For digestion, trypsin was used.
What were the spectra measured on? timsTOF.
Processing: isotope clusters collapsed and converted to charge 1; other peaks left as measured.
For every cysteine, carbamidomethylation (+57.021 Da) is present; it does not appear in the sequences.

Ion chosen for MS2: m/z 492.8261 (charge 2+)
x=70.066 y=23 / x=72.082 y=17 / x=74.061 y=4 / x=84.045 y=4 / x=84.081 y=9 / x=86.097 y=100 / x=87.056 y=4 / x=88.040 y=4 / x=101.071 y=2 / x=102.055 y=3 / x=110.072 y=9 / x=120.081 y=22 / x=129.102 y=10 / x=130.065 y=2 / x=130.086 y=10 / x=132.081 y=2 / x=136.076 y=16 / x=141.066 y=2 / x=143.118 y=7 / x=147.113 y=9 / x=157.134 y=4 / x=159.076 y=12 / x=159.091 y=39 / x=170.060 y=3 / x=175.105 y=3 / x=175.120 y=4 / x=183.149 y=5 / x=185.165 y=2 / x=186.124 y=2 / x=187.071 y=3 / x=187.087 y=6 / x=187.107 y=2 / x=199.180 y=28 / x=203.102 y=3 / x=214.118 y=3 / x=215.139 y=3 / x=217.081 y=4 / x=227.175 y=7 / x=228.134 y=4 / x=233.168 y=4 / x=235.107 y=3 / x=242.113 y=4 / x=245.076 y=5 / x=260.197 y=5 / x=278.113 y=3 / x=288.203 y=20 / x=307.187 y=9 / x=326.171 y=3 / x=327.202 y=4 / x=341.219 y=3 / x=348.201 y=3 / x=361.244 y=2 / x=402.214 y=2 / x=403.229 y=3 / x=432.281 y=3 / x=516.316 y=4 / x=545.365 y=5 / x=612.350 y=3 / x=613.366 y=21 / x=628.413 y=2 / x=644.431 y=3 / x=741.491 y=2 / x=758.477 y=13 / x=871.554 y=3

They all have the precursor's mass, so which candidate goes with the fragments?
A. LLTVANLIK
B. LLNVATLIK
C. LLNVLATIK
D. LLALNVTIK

The answer is C, LLNVLATIK.

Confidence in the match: 99%
Identified fragments:
| m/z | ion |
|---|---|
| 147.113 | y1 +K |
| 260.197 | y2 +I |
| 361.244 | y3 +T |
| 432.281 | y4 +A |
| 545.365 | y5 +L |
| 644.431 | y6 +V |
| 758.477 | y7 +N |
| 871.554 | y8 +L |
| 227.175 | b2 +LL |
| 341.219 | b3 +N |
| 129.102 | y1-18 |
| 130.086 | y1-17 |
| 199.180 | a2 |
| 327.202 | int LNV |
| 72.082 | Imm-V |
| 74.061 | Imm-T |
| 84.081 | Imm-K-17 |
| 86.097 | Imm-L/I |
| 87.056 | Imm-N |